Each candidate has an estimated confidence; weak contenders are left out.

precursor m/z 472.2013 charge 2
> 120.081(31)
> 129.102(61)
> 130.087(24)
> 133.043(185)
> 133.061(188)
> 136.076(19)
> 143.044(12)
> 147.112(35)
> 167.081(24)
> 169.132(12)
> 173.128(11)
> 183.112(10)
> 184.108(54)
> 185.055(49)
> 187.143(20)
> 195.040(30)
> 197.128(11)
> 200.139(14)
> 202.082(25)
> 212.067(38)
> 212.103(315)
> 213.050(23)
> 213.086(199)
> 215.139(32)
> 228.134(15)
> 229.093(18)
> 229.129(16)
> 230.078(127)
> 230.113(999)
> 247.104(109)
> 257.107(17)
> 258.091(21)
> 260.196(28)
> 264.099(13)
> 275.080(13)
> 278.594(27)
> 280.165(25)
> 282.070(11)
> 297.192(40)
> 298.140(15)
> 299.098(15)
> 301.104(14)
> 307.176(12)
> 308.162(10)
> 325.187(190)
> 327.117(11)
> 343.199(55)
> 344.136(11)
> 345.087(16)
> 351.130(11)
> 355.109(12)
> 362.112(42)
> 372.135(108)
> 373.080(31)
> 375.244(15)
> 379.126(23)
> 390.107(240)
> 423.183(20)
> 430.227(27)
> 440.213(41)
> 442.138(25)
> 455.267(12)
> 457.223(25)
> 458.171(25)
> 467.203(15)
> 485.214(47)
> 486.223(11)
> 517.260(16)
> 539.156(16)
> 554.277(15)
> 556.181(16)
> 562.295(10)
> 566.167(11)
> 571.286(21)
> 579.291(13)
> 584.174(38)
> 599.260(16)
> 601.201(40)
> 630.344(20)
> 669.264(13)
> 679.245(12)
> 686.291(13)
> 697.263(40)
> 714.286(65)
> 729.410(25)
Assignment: DNC(+57.02)PNLPN
Conf.: 0.98
Competing matches: -
Protein match: Thrombospondin-1 (THBS1, P07996)
Species: Homo sapiens
Precursor neutral mass: 942.388 Da
Specificity: one end was not made by the enzyme
Assignments:
230.113 → y2
212.103 → y2-H2O
390.107 → b3
213.086 → y2-NH3
325.187 → y3-H2O
133.061 → y1
133.043 → imm(C(cam))
230.078 → b2
372.135 → int NC(+57.02)P
714.286 → b6
343.199 → y3
485.214 → int C(+57.02)PNL
362.112 → a3
440.213 → y4-NH3
601.201 → b5
697.263 → b6-NH3
584.174 → b5-NH3
212.067 → b2-H2O
373.080 → b3-NH3
202.082 → a2
213.050 → b2-NH3
258.091 → int C(+57.02)P
228.134 → int NL
200.139 → int NL-CO
275.080 → int NC(+57.02)
686.291 → a6

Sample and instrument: The sample is from Homo sapiens. Sample details: material: L-PRF conditioned medium; extract: conditioned medium, 3 kDa ultrafiltration. Proteolytic enzyme: trypsin. The fragmentation method was HCD, and the measurements were made on LTQ Orbitrap Elite.